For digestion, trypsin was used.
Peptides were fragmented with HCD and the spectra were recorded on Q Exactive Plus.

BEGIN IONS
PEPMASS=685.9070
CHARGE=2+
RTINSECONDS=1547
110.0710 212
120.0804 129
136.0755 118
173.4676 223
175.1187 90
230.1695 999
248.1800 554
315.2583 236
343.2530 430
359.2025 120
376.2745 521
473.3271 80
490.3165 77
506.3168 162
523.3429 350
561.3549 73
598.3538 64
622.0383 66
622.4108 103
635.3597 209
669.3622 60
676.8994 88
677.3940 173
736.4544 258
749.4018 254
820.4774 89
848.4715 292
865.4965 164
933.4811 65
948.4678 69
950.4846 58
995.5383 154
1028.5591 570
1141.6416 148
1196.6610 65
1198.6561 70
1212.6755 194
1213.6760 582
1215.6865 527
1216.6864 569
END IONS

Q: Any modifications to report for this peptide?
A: Yes. What should be reported: a TMT 6/10/11-plex tag on the N-terminus, deamidation on Q3 and a TMT 6/10/11-plex tag on K7.

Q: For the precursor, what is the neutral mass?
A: M = (m/z − 1.00728) × 2 = 1369.799 Da.

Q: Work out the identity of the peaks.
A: y1 = 376.2745 | y2 = 523.3429 | y3 = 622.4108 | y4 = 736.4544 | y5 = 865.4965 | y6 = 1028.5591 | b1 = 343.2530 | b2 = 506.3168 | b3 = 635.3597 | b4 = 749.4018 | b5 = 848.4715 | b6 = 995.5383 | a1 = 315.2583 | a5 = 820.4774 | precursor-H2O 2+ = 676.8994 | precursor-NH3 2+ = 677.3940 | Imm-F = 120.0804 | Imm-Y = 136.0755 | tag ion = 230.1695

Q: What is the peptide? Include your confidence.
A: [+229.1629]-IYQ[+0.9840]NVFK[+229.1629] (0.99)

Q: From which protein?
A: Citrate synthase (CTHT_0008530, G0S029, Chaetomium thermophilum), residues 225 to 231.